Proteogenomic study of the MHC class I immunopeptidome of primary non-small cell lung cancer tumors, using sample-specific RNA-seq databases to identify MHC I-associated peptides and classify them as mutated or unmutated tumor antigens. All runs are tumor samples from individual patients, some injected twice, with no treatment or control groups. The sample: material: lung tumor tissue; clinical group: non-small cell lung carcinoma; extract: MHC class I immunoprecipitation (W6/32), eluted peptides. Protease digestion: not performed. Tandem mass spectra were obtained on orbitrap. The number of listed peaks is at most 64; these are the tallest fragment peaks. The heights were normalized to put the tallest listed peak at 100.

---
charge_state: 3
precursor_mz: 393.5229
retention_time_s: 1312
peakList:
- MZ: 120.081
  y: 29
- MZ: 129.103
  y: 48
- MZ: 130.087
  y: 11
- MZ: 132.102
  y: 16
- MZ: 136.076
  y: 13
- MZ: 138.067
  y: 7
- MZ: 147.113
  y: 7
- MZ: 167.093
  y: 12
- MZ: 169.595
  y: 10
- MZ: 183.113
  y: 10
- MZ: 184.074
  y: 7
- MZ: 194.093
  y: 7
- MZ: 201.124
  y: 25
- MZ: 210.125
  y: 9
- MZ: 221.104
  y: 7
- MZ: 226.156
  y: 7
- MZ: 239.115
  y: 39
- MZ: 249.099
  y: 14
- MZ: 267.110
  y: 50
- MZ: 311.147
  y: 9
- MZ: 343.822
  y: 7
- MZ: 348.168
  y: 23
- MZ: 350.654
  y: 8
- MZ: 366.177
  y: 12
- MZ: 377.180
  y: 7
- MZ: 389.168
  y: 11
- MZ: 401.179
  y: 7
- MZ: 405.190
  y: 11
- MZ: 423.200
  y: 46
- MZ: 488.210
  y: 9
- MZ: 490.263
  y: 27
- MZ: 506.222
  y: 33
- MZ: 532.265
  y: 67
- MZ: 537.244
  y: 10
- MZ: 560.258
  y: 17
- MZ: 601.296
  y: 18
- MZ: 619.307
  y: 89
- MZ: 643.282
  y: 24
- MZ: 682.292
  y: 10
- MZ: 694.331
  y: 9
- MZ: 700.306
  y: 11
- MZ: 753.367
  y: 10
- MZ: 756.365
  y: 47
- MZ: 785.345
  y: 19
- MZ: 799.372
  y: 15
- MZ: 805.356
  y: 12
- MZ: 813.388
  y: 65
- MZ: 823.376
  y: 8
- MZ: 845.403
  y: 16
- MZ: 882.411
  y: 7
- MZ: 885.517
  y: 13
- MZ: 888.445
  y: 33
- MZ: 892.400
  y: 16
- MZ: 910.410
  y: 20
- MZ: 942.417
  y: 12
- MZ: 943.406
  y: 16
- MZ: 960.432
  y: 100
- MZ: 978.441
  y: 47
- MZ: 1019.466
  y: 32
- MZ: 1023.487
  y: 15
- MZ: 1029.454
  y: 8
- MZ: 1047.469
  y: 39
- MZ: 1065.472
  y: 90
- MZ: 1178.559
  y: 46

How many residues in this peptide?
It contains 10 residues.

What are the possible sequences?
HEVGHERDSL - confident, 99%

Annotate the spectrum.
960.43  b8
619.31  y5
532.27  a5
813.39  y7
267.11  b2
756.37  y6
423.20  b4
1178.56  prec
1047.47  b9
239.12  a2
1019.47  a9
490.26  y4
201.12  y2-H2O
348.17  b3-H2O
601.30  y5-H2O
560.26  b5
132.10  y1
845.40  b7
943.41  b8-NH3
1023.49  y9-H2O
249.10  b2-H2O
366.18  b3
942.42  b8-H2O
405.19  b4-H2O
488.21  internal ERDS
1029.45  b9-H2O
401.18  internal ERD

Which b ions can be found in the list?
b2, b3, b4, b5, b7, b8 and b9.

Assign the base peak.
That peak, m/z 960.432, is b8: the first 8 residues (HEVGHERD), charge 1+.

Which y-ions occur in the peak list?
y1, y4, y5, y6 and y7.

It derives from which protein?
Liprin-alpha-1 (PPFIA1, Q13136), residues 69 to 78.